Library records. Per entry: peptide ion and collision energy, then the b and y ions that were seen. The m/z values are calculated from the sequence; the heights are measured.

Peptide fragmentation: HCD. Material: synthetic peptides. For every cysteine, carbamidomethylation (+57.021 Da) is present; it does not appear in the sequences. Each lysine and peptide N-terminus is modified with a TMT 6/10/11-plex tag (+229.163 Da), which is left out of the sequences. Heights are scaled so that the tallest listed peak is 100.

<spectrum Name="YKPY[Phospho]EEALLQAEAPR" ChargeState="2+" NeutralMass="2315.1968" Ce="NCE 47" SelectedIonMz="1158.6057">
<mz_array>175.119 272.172 343.209 393.234 472.251 543.289 671.347 710.352 750.491 766.894 784.431 897.515 968.552 1097.595 1348.659 1566.720</mz_array>
<intensity_array>89 76 100 84 15 25 17 47 62 13 17 13 32 15 7 7</intensity_array>
<ion>"y1" "y2" "y3" "b1" "y4" "y5" "y6" "b7++" "b2" "b8++" "y7" "y8" "y9" "y10" "b6" "y13"</ion>
</spectrum>

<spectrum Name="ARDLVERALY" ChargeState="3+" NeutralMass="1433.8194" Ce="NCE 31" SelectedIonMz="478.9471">
<mz_array>182.081 229.158 286.671 295.165 301.207 343.213 392.748 457.269 522.303 535.319 627.380 651.346 750.414 863.499 978.525</mz_array>
<intensity_array>54 24 100 12 4 6 16 28 18 8 8 72 54 70 18</intensity_array>
<ion>"y1" "b2++" "b3++" "y2" "b1" "b4++" "b5++" "b6++" "y4" "b7++" "b9++" "y5" "y6" "y7" "y8"</ion>
</spectrum>

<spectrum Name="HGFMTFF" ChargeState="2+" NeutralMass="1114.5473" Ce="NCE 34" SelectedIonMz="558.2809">
<mz_array>166.086 313.155 351.683 367.229 402.207 424.251 475.741 571.319 702.359 803.407 950.476</mz_array>
<intensity_array>40 45 28 17 22 21 5 100 62 52 16</intensity_array>
<ion>"y1" "y2" "b4++" "b1" "b5++" "b2" "b6++" "b3" "b4" "b5" "b6"</ion>
</spectrum>

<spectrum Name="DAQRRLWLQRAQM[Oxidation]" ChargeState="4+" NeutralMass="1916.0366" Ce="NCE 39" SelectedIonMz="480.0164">
<mz_array>166.053 286.170 345.197 350.701 385.891 416.234 423.586 428.751 466.272 518.306 524.956 541.985 544.293 584.671 698.904</mz_array>
<intensity_array>30 15 100 4 4 10 9 9 30 8 4 17 23 8 11</intensity_array>
<ion>"y1" "b5+++" "b1" "b4++" "b7+++" "b2" "b8+++" "b5++" "b9+++" "b10+++" "y12+++" "b11+++" "b3" "b12+++" "b9++"</ion>
</spectrum>

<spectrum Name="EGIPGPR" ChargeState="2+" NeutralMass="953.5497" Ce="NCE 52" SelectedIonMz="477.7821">
<mz_array>175.119 272.172 329.193 359.213 416.234 426.246 529.318 539.330 596.352 626.371 683.393</mz_array>
<intensity_array>26 8 4 37 100 26 41 2 12 2 4</intensity_array>
<ion>"y1" "y2" "y3" "b1" "b2" "y4" "b3" "y5" "y6" "b4" "b5"</ion>
</spectrum>

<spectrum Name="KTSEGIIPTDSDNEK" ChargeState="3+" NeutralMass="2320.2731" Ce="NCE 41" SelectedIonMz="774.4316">
<mz_array>294.218 344.742 376.276 388.258 452.779 481.290 505.318 537.832 567.777 587.428 594.374 619.361 688.476 734.388 775.508 821.420 904.550 936.447 961.572 1037.495 1074.656 1134.548 1187.740</mz_array>
<intensity_array>2 3 22 5 29 100 11 34 2 8 7 22 2 5 2 15 9 9 32 8 14 18 3</intensity_array>
<ion>"b1++" "b2++" "y1" "b3++" "b4++" "b5++" "y2" "b6++" "y8++" "b1" "b7++" "y3" "b2" "y4" "b3" "y5" "b4" "y6" "b5" "y7" "b6" "y8" "b7"</ion>
</spectrum>

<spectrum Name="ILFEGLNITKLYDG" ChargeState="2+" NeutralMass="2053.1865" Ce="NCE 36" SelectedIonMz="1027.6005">
<mz_array>343.254 456.338 603.407 732.449 789.471 794.497 824.472 851.039 902.555 925.519 932.571 990.085 1016.598 1038.603 1129.682 1152.646 1230.729 1265.730 1322.752 1451.794 1598.863 1711.947</mz_array>
<intensity_array>100 72 36 41 25 46 21 28 20 29 12 46 34 10 19 17 10 5 20 9 10 9</intensity_array>
<ion>"b1" "b2" "b3" "b4" "b5" "b10++" "y5" "b11++" "b6" "y6" "b12++" "b13++" "b7" "y7" "b8" "y8" "b9" "y9" "y10" "y11" "y12" "y13"</ion>
</spectrum>

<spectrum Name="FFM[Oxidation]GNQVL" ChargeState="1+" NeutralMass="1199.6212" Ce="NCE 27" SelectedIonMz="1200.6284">
<mz_array>231.170 377.239 524.307 671.342 728.364 824.397 842.407 970.465 1069.534</mz_array>
<intensity_array>6 87 100 58 18 11 32 50 47</intensity_array>
<ion>"y2" "b1" "b2" "b3" "b4" "y7" "b5" "b6" "b7"</ion>
</spectrum>